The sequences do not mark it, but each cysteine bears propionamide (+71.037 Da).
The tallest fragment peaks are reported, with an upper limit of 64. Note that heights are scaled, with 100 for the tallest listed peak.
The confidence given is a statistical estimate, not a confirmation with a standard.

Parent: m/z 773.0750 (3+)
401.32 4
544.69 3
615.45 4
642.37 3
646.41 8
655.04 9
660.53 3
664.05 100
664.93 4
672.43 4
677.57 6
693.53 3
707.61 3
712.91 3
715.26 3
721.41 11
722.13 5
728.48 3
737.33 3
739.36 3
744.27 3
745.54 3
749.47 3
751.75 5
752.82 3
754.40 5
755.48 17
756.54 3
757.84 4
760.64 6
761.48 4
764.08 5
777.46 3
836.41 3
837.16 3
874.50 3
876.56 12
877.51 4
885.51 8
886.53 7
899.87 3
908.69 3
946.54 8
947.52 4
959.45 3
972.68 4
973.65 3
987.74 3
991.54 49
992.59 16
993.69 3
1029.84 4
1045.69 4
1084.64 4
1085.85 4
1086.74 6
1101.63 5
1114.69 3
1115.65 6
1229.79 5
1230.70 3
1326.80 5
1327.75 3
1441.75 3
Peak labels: 946.54 -> y8, 1045.69 -> y9 +V, 1229.79 -> y11 +PS, 615.45 -> y11^2+, 1326.80 -> y12 +P, 664.05 -> y12^2+, 1441.75 -> y13 +D, 721.41 -> y13^2+, 646.41 -> b5, 777.46 -> b6 +M, 876.56 -> b7 +V, 991.54 -> b8 +D, 908.69 -> b16^2+, 1114.69 -> y10-H2O, 1115.65 -> y10-NH3, 655.04 -> y12-H2O^2+, 749.47 -> a6, 877.51 -> b7 M+1, 947.52 -> y8 M+1, 992.59 -> b8 M+1, 1230.70 -> y11 M+1, 1327.75 -> y12 M+1
Top candidate: RFQTIMVDPPSVDETVEILK
Reliability: 0.99
Mods: none; Monoisotopic mass: 2316.2035 Da; Precursor mass error: -0.2 ppm; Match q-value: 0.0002; Stretches of unproven order: R1-I5, P10-S11, D13-V16, E17-K20

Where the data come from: Sample conditions: run type: fraction series; organism: Methanosaeta and Candidatus Velamenicoccus archaeovorus (enrichment culture); material: cells; medium: methanogenic medium with limonene as carbon source; extract: 10 000 S pellet (10kS cells); fraction: gel slice 02. Cleavage enzyme: trypsin. Fragmentation by CID; spectra measured on LTQ Orbitrap Velos. The fragment scans are low resolution (about ±0.5 m/z).